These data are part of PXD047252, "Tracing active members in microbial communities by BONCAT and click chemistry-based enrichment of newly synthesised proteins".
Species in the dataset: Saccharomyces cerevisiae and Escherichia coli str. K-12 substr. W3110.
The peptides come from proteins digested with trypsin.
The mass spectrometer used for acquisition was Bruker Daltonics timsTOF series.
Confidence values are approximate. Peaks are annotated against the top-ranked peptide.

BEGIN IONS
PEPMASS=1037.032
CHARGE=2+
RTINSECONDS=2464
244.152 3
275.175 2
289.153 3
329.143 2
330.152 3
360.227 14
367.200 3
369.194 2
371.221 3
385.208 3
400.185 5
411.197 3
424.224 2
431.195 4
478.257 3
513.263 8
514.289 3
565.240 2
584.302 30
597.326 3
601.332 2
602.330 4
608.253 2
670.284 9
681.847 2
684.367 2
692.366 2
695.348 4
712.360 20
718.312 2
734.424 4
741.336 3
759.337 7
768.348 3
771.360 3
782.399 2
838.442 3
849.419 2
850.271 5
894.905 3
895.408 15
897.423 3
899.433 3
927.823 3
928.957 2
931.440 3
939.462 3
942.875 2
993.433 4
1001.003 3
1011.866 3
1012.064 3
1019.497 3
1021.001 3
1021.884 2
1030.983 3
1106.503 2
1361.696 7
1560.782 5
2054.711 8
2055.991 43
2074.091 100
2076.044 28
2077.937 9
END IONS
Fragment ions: y3 at 360.227; y12 at 1361.696; y14 at 1560.782; b3 at 329.143; b4 at 400.185; b5 at 513.263; b6 at 584.302; b7 at 712.360; b7-17 at 695.348; a7 at 684.367
Top hit: AEQALAQPTTDELMTLVNK
Match confidence: 0.65
Alternative assignments: anything else, 0.35